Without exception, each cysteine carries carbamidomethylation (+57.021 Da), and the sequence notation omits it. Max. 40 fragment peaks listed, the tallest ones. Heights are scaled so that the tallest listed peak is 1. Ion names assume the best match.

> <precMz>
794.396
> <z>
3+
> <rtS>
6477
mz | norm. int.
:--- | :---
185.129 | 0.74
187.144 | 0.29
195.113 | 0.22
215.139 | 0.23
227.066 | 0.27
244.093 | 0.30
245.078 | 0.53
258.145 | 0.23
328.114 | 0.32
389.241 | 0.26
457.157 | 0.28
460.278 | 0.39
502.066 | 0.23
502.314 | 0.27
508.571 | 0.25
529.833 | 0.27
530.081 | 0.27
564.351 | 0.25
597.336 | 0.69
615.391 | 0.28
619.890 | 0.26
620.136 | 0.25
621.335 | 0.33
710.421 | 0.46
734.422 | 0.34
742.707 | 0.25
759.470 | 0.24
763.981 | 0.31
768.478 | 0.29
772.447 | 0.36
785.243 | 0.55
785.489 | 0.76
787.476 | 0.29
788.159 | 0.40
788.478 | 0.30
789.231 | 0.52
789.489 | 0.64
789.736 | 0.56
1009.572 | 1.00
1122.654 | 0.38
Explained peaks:
| m/z | ion |
|---|---|
| 389.241 | y3 |
| 460.278 | y4 |
| 597.336 | y5 |
| 710.421 | y6 |
| 1009.572 | y9 |
| 1122.654 | y10 |
| 185.129 | b2 |
| 258.145 | y2-18 |
Peptide: LAEDETLDENELGEILHAIEK
Estimated confidence: 90%
Modified residues: none
Theoretical neutral mass: 2380.1646 Da
Bond coverage: 7 of 20
Measured neutral mass: 2380.166 Da

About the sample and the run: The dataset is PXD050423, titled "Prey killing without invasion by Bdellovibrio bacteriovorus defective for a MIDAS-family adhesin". Urea denaturation, TCEP reduction, chloroacetamide alkylation, LysC and trypsin digestion, C18 stage-tip desalting; nanoLC (C18, 120 min gradient) on Q Exactive, DDA, HCD. Experimental condition: organism: Escherichia coli prey with Bdellovibrio bacteriovorus predator; strain: B. bacteriovorus HD100 Δbd0875 on E. coli S17-1; material: empty bdelloplasts enriched by Percoll gradient; genotype: predator deletion of bd0875 (MIDAS adhesin). For digestion, trypsin was used. Mass spectrometer Q Exactive, fragmentation HCD.